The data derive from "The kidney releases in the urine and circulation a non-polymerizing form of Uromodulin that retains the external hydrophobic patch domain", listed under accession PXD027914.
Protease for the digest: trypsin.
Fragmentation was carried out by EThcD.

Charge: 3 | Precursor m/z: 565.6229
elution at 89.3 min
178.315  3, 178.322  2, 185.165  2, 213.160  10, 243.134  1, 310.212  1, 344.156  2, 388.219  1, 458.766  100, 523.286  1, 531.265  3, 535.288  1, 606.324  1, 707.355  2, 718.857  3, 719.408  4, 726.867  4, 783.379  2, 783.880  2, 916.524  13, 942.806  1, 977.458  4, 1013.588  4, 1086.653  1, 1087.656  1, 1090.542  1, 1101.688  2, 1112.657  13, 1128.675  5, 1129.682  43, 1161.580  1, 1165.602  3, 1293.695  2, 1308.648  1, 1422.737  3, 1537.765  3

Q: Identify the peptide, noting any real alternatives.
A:
1. IEQFALYPWKEDR (0.99)

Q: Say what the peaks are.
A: b2+ 243.134, c3+ 388.219, z4+ 531.265, c4+ 535.288, c5+ 606.324, z11++ 718.857, c6+ 719.408, y11++ 726.867, z12++ 783.379, z12++ M+1 783.880, z7+ 977.458, z8+ 1090.542, z9+ 1161.580, c9+ 1165.602, c10+ 1293.695, z10+ 1308.648, c11+ 1422.737, c12+ 1537.765